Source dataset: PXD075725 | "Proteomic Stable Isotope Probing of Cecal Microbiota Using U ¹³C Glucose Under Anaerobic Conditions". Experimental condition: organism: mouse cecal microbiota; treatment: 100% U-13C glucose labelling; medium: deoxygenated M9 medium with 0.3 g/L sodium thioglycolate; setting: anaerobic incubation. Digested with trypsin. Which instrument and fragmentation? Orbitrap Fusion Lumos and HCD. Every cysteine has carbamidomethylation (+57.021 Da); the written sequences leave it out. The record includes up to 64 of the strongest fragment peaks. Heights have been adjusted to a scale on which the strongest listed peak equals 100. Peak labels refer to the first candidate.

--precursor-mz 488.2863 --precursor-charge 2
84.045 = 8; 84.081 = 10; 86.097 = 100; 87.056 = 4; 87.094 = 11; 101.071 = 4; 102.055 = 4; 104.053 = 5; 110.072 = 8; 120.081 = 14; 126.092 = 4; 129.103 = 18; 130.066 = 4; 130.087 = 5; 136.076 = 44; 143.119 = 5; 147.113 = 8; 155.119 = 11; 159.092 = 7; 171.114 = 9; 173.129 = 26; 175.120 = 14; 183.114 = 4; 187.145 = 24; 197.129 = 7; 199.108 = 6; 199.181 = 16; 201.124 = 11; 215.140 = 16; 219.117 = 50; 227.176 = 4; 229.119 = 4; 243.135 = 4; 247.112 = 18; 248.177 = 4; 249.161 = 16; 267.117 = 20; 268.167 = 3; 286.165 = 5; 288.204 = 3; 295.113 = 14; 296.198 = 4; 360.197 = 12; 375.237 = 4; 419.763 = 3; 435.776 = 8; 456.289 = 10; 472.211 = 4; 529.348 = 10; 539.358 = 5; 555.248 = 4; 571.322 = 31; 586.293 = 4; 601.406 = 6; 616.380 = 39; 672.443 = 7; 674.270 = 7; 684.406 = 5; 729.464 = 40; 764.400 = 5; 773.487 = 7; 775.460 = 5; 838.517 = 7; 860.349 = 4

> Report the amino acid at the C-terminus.
The residue is arginine (R).

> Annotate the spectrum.
- 86.10: imm. L/I
- 104.05: imm. M
- 175.12: y1
- 183.11: b2-CH4SO
- 219.12: a2
- 247.11: b2
- 288.20: y2
- 296.20: b3-CH4SO
- 360.20: b3
- 456.29: prec-CH4SO 2+
- 529.35: y5
- 616.38: y6
- 729.46: y7

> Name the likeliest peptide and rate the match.
M(+15.99)VISGALLR
Chance of being right: 99%
Other contenders: none close

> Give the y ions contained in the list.
y1, y2, y5, y6 and y7.

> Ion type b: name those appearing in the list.
b2 and b3.

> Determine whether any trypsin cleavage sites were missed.
It has none.

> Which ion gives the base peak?
That peak, m/z 86.097, is imm. L/I: the immonium ion of leucine or isoleucine.